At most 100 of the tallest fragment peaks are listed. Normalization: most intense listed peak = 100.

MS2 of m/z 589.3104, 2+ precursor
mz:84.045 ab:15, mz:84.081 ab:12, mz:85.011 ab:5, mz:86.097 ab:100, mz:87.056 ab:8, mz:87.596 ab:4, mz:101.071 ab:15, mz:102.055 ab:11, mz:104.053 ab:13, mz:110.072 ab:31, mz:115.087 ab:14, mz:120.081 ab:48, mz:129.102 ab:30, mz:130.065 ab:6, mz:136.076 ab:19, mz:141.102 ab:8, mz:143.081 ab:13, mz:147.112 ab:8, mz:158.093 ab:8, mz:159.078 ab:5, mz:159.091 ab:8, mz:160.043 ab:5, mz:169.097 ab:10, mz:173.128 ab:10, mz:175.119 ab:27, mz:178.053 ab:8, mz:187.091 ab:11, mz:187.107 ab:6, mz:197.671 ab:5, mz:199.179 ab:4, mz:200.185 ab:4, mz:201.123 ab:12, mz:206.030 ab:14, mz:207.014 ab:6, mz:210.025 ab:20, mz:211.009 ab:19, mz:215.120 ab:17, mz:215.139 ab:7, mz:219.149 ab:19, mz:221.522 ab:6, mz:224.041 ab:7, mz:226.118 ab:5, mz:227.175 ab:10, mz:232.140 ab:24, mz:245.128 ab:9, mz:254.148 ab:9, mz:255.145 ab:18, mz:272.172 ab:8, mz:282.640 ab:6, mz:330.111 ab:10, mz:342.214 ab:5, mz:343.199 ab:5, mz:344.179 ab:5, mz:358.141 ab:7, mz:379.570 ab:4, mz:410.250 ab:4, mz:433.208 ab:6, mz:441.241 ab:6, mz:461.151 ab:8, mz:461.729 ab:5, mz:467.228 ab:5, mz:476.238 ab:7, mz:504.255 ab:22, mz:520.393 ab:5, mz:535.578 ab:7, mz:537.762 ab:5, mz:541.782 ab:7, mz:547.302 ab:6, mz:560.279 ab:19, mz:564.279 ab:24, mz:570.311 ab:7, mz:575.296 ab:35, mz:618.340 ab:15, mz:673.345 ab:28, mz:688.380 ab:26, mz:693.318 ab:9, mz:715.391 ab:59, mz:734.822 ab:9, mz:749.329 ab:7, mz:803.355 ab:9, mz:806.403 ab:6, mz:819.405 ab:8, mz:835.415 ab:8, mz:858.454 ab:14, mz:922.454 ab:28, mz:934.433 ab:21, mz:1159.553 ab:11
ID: AALSM[+15.9949]IVEAEK (high, 99%)
Modified residues: oxidation on M5
Formula: C50H88N12O18S
Calculated mass: 1176.6060 Da
Precursor error: +0.2 ppm
Share of listed intensity explained: 30%
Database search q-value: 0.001
Neutral mass: 1176.606 Da
Fragment ions:
84.045	imm(E-H2O)
84.081	imm(K-NH3)
86.097	imm(L/I)
102.055	imm(E)
104.053	imm(M)
115.087	a2
129.102	y1-H2O
143.081	b2
147.112	y1
343.199	b4
461.729	y8++
476.238	y4
575.296	y5
688.380	y6
835.415	y7
858.454	y8-CH4SO
922.454	y8

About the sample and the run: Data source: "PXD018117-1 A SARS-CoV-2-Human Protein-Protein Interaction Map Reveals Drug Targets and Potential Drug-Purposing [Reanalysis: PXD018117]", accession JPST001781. Proteolysis: trypsin. Measurements were performed with Q Exactive Plus as the instrument.